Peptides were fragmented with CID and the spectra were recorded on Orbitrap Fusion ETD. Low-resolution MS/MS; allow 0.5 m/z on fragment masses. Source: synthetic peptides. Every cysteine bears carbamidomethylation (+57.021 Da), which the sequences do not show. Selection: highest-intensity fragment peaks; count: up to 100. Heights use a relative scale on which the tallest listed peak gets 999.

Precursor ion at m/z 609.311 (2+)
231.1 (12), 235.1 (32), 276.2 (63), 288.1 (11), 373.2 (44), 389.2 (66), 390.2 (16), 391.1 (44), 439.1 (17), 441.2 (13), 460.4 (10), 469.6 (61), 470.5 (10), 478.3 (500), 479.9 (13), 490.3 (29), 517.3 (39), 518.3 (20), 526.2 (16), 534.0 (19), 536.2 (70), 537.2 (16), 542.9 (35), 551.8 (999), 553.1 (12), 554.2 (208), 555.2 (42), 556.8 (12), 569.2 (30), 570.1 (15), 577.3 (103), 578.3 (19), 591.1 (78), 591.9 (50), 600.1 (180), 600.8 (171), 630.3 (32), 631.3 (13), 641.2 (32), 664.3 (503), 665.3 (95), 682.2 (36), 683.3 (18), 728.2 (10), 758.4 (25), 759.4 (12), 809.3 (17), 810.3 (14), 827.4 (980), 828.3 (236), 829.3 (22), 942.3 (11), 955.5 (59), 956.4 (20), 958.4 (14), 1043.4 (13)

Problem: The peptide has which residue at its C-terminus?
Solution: R = arginine.

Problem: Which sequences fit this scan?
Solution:
1. DFKYSSTLTR: 99%

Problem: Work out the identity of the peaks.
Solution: a2 at 235.1, y2 at 276.2, b3-18 at 373.2, y3 at 389.2, y3 isotope at 390.2, b3 at 391.1, y8^2 at 478.3, y4 at 490.3, b4-18 at 536.2, y9^2 at 551.8, b4 at 554.2, b4 isotope at 555.2, y5 at 577.3, y5 isotope at 578.3, parent-18^2 at 600.1, b5 at 641.2, y6 at 664.3, y6 isotope at 665.3, y7 at 827.4, y7 isotope at 828.3, b7 at 829.3, y8 at 955.5, y8 isotope at 956.4

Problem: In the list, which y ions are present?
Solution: y2, y3, y4, y5, y6, y7, y8 and y9.

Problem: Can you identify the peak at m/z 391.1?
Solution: The m/z 391.1 peak is b3, meaning the first 3 residues (DFK), charge 1+.